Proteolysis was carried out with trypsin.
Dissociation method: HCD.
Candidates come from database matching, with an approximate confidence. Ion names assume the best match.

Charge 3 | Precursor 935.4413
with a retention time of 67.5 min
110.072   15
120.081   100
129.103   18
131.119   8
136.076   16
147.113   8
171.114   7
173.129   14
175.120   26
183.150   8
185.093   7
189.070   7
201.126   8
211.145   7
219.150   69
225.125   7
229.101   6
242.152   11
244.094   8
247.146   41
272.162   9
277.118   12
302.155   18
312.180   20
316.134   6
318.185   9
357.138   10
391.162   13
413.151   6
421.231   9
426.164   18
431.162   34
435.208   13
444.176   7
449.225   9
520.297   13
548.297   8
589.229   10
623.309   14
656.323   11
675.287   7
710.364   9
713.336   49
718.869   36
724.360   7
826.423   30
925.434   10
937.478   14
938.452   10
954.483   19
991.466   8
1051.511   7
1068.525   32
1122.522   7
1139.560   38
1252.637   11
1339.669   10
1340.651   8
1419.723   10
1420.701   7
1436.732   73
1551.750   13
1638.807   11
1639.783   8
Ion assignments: 175.120 = y1+, 312.180 = y2+, 656.323 = y5+, 713.336 = y6+, 826.423 = y7+, 954.483 = y8+, 1068.525 = y9+, 1139.560 = y10+, 1252.637 = y11+, 1339.669 = y12+, 1436.732 = y13+, 718.869 = y13++, 1551.750 = y14+, 1638.807 = y15+, 247.146 = b2+, 435.208 = b4+, 548.297 = b5+, 938.452 = b8+, 1051.511 = y9-NH3+, 1122.522 = y10-NH3+, 1419.723 = y13-NH3+, 710.364 = y13-NH3++, 925.434 = y17-NH3++, 219.150 = a2+, 520.297 = a5+, 171.114 = internal-GL, 173.129 = internal-SL-CO, 185.093 = internal-PS, 189.070 = internal-MG, 201.126 = internal-SL, 229.101 = internal-PM, 242.152 = internal-QL, 244.094 = internal-EN, 272.162 = internal-SLA, 277.118 = internal-FE, 302.155 = internal-MGL, 316.134 = internal-PMS, 318.185 = internal-GLF, 391.162 = internal-FEN, 431.162 = internal-PMSD, 449.225 = internal-MGLF, 110.072 = imm(H), 120.081 = imm(F)
Ranked matches:
1) FVMGLFENPMSDPSLANQLGSQEHR, probability 99%
Modified residues: none | Chemical formula: C121H186N34O39S2 | Share of listed intensity explained: 81% | Bonds covered: 17 of 24 | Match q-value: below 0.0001 | Neutral mass: 2803.302 Da | Order not fixed by the main ion series: F1-V2, M3-G4, F6-N8, P9-M10, S21-E23